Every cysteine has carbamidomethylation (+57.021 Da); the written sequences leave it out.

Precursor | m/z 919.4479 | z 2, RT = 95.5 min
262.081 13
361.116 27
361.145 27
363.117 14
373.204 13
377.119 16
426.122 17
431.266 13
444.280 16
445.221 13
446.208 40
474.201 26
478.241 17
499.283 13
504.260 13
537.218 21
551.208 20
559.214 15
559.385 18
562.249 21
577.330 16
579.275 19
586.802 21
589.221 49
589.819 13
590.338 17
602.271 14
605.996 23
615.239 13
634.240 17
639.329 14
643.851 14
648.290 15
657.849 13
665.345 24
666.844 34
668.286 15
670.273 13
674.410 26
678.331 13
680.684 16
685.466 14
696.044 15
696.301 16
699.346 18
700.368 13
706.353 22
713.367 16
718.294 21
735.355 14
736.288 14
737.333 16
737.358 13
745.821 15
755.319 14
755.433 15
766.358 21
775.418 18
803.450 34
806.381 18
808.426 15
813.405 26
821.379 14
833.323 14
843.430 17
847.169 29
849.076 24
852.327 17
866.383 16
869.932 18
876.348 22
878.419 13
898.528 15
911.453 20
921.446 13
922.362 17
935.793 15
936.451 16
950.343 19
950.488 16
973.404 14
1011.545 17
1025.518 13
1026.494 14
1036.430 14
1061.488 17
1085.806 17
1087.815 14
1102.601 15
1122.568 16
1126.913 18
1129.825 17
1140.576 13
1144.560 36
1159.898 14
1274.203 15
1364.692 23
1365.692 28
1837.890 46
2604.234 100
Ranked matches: {"CEALDFDALEDVLLSK": "very strong, 99%"}
Modifications: only the fixed ones
Chemical formula: C80H128N18O29S
Calculated monoisotopic mass: 1836.8815 Da
Mass error: -0.2 ppm
Explained intensity: 22%
Cleavages seen: 8 of 15
Precursor neutral mass: 1836.881 Da
Order taken from the database: C1-A3, D7-A8, V12-K16
Fragment assignments:
ion	m/z
y5	559.385
y6	674.410
y7	803.450
y10	1102.601
y12	1364.692
b3	361.116
b4	474.201
b5	589.221
b6	736.288
b8	922.362
y8-H2O	898.528
b6-H2O	718.294
b7-H2O	833.323
a2	262.081
a4	446.208
p	1837.890
y12 isotope	1365.692

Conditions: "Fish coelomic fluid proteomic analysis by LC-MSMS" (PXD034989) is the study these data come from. Protein cleavage by trypsin. The measurements were made on timsTOF Pro.